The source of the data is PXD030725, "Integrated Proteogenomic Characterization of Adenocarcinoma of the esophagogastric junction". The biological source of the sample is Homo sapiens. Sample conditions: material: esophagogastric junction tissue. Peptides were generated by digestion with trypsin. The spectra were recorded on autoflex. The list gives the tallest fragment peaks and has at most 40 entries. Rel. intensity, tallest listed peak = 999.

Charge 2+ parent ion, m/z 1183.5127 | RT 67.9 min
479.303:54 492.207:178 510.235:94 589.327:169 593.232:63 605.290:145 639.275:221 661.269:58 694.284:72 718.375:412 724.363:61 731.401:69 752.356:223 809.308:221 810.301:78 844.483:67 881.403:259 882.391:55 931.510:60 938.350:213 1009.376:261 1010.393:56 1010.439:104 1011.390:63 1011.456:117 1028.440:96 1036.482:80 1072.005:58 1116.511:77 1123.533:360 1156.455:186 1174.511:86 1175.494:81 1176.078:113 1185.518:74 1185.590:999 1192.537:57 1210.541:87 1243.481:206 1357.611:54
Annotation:
  492.207 int(YQAE)
  510.235 b4+
  593.232 y4+
  639.275 b5+
  694.284 y5+
  724.363 a6+
  752.356 b6+
  809.308 y6+
  881.403 b7+
  938.350 y7+
  1009.376 y8+
  1010.439 b8+
  1028.440 y17++
  1123.533 b9+
  1156.455 y9+
  1174.511 p-H2O++
  1192.537 b10-H2O+
  1210.541 b10+
  1243.481 y10+
  1357.611 b11+
Rank 1: FYQAELEELSFAEDTEEC[Carbamidomethyl]R
P(correct): 99%
Modified residues: carbamidomethylation on C18; Chemical formula: C102H148N24O39S; Precursor error: +2.2 ppm; Matched intensity: 52%; Cleavages seen: 13 of 18; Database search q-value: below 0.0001; Source protein: Serpin B8 (SERPINB8, P50452); Species: Homo sapiens